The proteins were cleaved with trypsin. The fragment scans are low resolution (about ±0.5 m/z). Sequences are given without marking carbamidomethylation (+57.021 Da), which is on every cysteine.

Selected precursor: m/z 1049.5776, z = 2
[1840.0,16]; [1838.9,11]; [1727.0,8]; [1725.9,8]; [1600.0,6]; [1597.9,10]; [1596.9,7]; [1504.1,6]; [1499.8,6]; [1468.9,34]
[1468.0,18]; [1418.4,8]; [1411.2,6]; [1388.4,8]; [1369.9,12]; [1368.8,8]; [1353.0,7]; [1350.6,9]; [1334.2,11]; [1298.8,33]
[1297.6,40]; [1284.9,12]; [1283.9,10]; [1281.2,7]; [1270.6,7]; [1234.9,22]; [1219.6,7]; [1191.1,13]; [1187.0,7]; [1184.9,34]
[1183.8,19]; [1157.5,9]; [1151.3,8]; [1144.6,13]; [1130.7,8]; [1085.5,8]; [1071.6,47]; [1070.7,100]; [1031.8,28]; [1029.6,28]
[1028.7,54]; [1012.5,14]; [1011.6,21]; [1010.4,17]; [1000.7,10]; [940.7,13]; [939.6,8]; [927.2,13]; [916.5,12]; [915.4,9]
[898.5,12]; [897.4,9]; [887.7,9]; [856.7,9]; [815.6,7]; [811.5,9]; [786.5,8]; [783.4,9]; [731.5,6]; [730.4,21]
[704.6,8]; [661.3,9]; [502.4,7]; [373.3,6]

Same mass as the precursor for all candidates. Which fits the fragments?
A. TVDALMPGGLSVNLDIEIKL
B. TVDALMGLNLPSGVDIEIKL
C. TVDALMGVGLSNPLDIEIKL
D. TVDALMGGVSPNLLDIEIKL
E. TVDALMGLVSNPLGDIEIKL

Answer: B
b and y ions matched: 9 for A, 15 for B, 11 for C, 12 for D and 11 for E.

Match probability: 99%
Identified fragments: 373.3 -> y3 | 502.4 -> y4 | 730.4 -> y6 | 1070.7 -> y10 | 1183.8 -> y11 | 1297.6 -> y12 | 1468.0 -> y14 | 856.7 -> y16 2+ | 915.4 -> b9 | 1028.7 -> b10 | 1368.8 -> b14 | 1596.9 -> b16 | 1725.9 -> b17 | 1838.9 -> b18 | 811.5 -> y7-H2O | 940.7 -> y18-H2O 2+ | 783.4 -> b8-H2O | 898.5 -> b9-NH3 | 1011.6 -> b10-NH3 | 1000.7 -> a10 | 731.5 -> y6 isotope | 1012.5 -> b10-NH3 isotope | 1029.6 -> b10 isotope | 1071.6 -> y10 isotope | 1727.0 -> b17 isotope